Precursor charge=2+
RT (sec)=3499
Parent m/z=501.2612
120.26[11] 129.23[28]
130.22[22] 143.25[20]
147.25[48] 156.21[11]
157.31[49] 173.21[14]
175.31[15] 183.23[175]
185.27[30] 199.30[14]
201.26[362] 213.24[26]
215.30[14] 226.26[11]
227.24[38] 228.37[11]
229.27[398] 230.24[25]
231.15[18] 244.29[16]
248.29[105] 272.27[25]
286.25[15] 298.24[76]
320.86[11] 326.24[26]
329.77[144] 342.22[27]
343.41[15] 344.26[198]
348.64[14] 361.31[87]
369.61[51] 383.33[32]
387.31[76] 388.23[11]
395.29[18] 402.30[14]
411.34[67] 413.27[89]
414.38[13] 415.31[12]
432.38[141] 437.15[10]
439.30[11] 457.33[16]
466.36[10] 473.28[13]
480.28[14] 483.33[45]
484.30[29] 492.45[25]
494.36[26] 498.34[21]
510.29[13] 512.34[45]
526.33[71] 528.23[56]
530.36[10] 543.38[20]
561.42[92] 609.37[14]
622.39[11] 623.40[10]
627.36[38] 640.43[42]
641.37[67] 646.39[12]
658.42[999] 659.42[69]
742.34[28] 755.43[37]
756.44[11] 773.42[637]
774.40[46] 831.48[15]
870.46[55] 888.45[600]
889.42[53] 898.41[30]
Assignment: LDDPEALTK
Assignment confidence: 0.99
Alternatives: none close
Formula: C43H72N10O17
Share of listed intensity explained: 75%
Specificity: one end was not made by the enzyme
Stretches of unproven order: none
Fragment ions: y1 +K (147.25), y2 +T (248.29), y3 +L (361.31), y4 +A (432.38), y5 +E (561.42), y6 +P (658.42), y6(2+) (329.77), y7 +D (773.42), y7(2+) (387.31), y8 +D (888.45), b2 +LD (229.27), b3 +D (344.26), b6 +PEA (641.37), y1-H2O (129.23), y6-H2O (640.43), y7-H2O (755.43), y8-H2O (870.46), b3-H2O (326.24), a2 (201.26), a4 (413.27), p-H2O(2+) (492.45), y6 M+1 (659.42), y7 M+1 (774.40), y8 M+1 (889.42)

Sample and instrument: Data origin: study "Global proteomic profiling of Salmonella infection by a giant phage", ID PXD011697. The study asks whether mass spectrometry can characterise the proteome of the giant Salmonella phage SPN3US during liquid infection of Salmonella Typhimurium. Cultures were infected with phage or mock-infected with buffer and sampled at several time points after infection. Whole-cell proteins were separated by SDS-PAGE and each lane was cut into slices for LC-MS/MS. The sample: organism: Salmonella enterica serovar Typhimurium; material: cells; medium: M9CA medium with glucose. Enzyme used for proteolysis: trypsin. Acquired on Orbitrap Fusion Lumos. Low-resolution MS/MS; allow 0.5 m/z on fragment masses.